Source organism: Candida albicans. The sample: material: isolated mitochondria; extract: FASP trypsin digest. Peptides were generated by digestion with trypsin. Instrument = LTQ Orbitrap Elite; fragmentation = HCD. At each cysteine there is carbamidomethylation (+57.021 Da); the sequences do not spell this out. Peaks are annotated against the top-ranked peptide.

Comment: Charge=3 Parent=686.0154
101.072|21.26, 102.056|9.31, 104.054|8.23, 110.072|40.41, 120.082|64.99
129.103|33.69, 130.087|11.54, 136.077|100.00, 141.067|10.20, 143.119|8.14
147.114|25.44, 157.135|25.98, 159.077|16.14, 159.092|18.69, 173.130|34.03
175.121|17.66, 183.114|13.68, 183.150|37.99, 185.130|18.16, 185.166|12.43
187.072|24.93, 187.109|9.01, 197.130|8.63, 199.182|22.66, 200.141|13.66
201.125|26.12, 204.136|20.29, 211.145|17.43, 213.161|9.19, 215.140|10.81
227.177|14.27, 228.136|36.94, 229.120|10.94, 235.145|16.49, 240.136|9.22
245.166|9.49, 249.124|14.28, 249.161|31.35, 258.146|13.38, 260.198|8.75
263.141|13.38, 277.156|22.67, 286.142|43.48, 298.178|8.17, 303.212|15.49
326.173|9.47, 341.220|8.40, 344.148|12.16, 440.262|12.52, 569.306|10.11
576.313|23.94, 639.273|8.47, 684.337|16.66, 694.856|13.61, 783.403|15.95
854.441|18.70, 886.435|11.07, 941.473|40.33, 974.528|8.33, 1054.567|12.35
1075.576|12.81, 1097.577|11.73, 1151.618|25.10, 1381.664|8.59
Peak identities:
| m/z | ion |
|---|---|
| 136.077 | imm(Y) |
| 286.142 | b3 |
| 110.072 | imm(H) |
| 941.473 | y9 |
| 129.103 | y1-H2O |
| 147.114 | y1 |
| 1151.618 | y11 |
| 187.072 | b2 |
| 576.313 | y11 2+ |
| 204.136 | y2 |
| 854.441 | y8 |
| 684.337 | y6 |
| 159.077 | a2 |
| 783.403 | y7 |
| 258.146 | a3 |
| 440.262 | y4 |
| 1054.567 | y10 |
| 344.148 | int(LDD) |
| 130.087 | y1-NH3 |
| 569.306 | y5 |
| 326.173 | int(DPL) |
| 102.056 | imm(E) |
| 187.109 | y2-NH3 |
| 1381.664 | y13 |
| 298.178 | int(PLS) |
Potential peptides:
1. ADVYLLDDPLSAVDEHVGK 99%
PTMs: none
Theoretical neutral mass: 2055.0161 Da
Mass error: +4.0 ppm
Explained intensity: 45%
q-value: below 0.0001
Protein match: ATP-binding cassette glutathione S-conjugate transporter (YCF1, A0A1D8PR42)
Protein positions: 800-818
Taxon: Candida albicans